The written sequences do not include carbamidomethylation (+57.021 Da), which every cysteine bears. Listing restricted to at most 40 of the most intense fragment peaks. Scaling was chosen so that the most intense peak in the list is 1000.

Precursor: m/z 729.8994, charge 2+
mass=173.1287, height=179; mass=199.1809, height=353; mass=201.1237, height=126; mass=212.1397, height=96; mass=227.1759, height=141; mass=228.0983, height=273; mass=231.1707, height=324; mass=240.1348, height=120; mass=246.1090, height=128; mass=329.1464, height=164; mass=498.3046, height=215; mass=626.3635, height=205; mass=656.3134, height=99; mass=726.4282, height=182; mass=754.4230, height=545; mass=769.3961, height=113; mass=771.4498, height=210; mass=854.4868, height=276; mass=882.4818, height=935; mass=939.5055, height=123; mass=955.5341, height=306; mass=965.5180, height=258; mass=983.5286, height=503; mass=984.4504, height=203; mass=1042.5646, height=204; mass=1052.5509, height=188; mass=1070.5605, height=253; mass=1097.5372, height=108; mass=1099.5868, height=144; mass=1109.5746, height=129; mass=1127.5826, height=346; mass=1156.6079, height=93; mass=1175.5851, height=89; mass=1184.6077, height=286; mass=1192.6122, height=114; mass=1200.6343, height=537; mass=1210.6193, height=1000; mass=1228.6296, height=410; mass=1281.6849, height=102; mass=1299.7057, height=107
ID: LLDRQQQTSGTVL (99%)
Modified residues: none | Formula: C61H107N19O22 | Calculated mass: 1457.7838 Da | Precursor mass error: +0.3 ppm
Marked peaks:
mass=173.1287, height=179 (internal TV-CO); mass=199.1809, height=353 (a2); mass=201.1237, height=126 (internal TV); mass=212.1397, height=96 (?); mass=227.1759, height=141 (b2); mass=228.0983, height=273 (internal TSG-H2O); mass=231.1707, height=324 (y2); mass=240.1348, height=120 (?); mass=246.1090, height=128 (internal TSG); mass=329.1464, height=164 (?); mass=498.3046, height=215 (b4); mass=626.3635, height=205 (b5); mass=656.3134, height=99 (?); mass=726.4282, height=182 (a6); mass=754.4230, height=545 (b6); mass=769.3961, height=113 (?); mass=771.4498, height=210 (?); mass=854.4868, height=276 (a7); mass=882.4818, height=935 (b7); mass=939.5055, height=123 (?); mass=955.5341, height=306 (a8); mass=965.5180, height=258 (b8-H2O); mass=983.5286, height=503 (b8); mass=984.4504, height=203 (?); mass=1042.5646, height=204 (a9); mass=1052.5509, height=188 (b9-H2O); mass=1070.5605, height=253 (b9); mass=1097.5372, height=108 (?); mass=1099.5868, height=144 (y10-H2O); mass=1109.5746, height=129 (b10-H2O); mass=1127.5826, height=346 (b10); mass=1156.6079, height=93 (?); mass=1175.5851, height=89 (?); mass=1184.6077, height=286 (?); mass=1192.6122, height=114 (?); mass=1200.6343, height=537 (a11); mass=1210.6193, height=1000 (b11-H2O); mass=1228.6296, height=410 (b11); mass=1281.6849, height=102 (?); mass=1299.7057, height=107 (?)

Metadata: The origin of the sample is Caenorhabditis elegans. Meiotic nuclei isolated from young adults; anti-HA immunoprecipitation of SYP-4::HA, SDS-PAGE, in-gel trypsin or chymotrypsin digestion; nanoLC C18 (HSS T3) coupled to Orbitrap Fusion Lumos, positive mode, data-dependent MS/MS; Mascot search with phospho (STY). Sample details: strain: syp-4::ha(ie29); gfp::cosa-1(meIs8); genotype: HA-tagged SYP-4, GFP-tagged COSA-1; material: meiotic nuclei from germline; time: young adult (48 hours after L1); medium: peptone-enriched nematode growth medium with E. coli OP50; treatment: bait: anti-HA antibody (SYP-4::HA); extract: anti-HA immunoprecipitation, in-gel digestion. The sample was digested using chymotrypsin.